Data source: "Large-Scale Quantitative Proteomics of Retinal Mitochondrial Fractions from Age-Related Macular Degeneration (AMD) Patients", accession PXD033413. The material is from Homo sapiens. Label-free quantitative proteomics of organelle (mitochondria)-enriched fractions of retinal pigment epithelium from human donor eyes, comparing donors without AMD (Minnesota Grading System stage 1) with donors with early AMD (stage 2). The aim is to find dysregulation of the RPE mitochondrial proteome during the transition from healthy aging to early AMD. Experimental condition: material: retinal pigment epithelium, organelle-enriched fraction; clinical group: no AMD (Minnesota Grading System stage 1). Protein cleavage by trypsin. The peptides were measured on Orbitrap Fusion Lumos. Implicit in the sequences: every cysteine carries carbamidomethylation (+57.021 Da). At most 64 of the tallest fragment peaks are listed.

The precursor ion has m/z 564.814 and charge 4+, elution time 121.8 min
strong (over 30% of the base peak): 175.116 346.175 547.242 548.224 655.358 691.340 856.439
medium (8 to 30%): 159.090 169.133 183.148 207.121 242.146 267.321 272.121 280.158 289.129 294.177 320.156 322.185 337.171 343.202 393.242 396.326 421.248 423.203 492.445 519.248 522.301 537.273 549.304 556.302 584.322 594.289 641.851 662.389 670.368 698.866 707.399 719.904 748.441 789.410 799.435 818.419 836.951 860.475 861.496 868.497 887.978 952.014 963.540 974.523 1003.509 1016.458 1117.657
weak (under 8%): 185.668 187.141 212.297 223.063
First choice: ARWGLAYTLLHNPTLQVFR - high
Chemical formula: C106H162N30O25
Cleavages seen: 11 of 18
Protein: Receptor for retinol uptake STRA6 (STRA6, Q9BX79)
Location: 637-655
Residues the ladder does not order: A1-L5, T8-L10, P13-T14
Fragment matches: b6 (655.358); y1 (175.116); y4 (549.304); y7 (860.475); y5 (662.389); y8 (974.523); W immonium (159.090); y3 (421.248); y12++ (719.904); b7 (818.419); b5 (584.322); b12++ (698.866); y14++ (836.951); y9++ (556.302); y2 (322.185); b11++ (641.851); int. GLA (242.146); b14-NH3++ (789.410)
Probable co-eluting peptide: KLDLEAWFPGSGAFR, charge 3, m/z 565.29; its peaks: y5 (537.273); y6 (594.289); b6 (670.368); y7 (691.340); b7 (856.439); b8 (1003.509)